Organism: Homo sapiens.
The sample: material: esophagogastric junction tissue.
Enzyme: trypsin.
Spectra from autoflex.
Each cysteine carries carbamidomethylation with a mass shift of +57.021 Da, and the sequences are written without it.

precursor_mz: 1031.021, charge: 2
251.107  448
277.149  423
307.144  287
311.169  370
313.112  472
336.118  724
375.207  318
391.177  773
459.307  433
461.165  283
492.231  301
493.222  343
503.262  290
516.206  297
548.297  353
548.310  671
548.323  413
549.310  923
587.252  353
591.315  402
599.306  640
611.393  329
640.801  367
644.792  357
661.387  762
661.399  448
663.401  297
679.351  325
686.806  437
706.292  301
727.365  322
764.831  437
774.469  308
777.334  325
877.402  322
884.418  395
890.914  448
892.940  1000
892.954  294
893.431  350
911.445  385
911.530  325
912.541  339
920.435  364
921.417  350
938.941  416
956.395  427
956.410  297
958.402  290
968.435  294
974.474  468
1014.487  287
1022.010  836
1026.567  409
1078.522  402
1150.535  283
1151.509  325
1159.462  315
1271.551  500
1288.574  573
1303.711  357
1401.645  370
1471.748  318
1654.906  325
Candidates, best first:
- IYSALILHDDEVTVTEDK, probability 99%
Modifications: none; Formula: C91H145N21O33; Share of listed intensity explained: 25%; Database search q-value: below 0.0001; Source protein: Large ribosomal subunit protein P1 (RPLP1, P05386); Protein positions: 10-27; Protein's organism: Homo sapiens; Observed mass: 2060.027 Da
Assignments:
251.107  448 (unassigned)
277.149  423 (b2)
307.144  287 (unassigned)
311.169  370 (unassigned)
313.112  472 (unassigned)
336.118  724 (unassigned)
375.207  318 (unassigned)
391.177  773 (y3)
459.307  433 (unassigned)
461.165  283 (unassigned)
492.231  301 (y4)
493.222  343 (unassigned)
503.262  290 (unassigned)
516.206  297 (unassigned)
548.297  353 (unassigned)
548.310  671 (b5)
548.323  413 (unassigned)
549.310  923 (unassigned)
587.252  353 (unassigned)
591.315  402 (unassigned)
599.306  640 (unassigned)
611.393  329 (unassigned)
640.801  367 (unassigned)
644.792  357 (unassigned)
661.387  762 (b6)
661.399  448 (unassigned)
663.401  297 (unassigned)
679.351  325 (unassigned)
686.806  437 (unassigned)
706.292  301 (unassigned)
727.365  322 (unassigned)
764.831  437 (unassigned)
774.469  308 (b7)
777.334  325 (unassigned)
877.402  322 (unassigned)
884.418  395 (y16-NH3++)
890.914  448 (unassigned)
892.940  1000 (unassigned)
892.954  294 (y16++)
893.431  350 (unassigned)
911.445  385 (unassigned)
911.530  325 (b8)
912.541  339 (b8 iso1)
920.435  364 (y8)
921.417  350 (unassigned)
938.941  416 (unassigned)
956.395  427 (unassigned)
956.410  297 (unassigned)
958.402  290 (unassigned)
968.435  294 (unassigned)
974.474  468 (y17++)
1014.487  287 (unassigned)
1022.010  836 (prec-H2O++)
1026.567  409 (b9)
1078.522  402 (unassigned)
1150.535  283 (unassigned)
1151.509  325 (unassigned)
1159.462  315 (unassigned)
1271.551  500 (unassigned)
1288.574  573 (unassigned)
1303.711  357 (unassigned)
1401.645  370 (unassigned)
1471.748  318 (unassigned)
1654.906  325 (unassigned)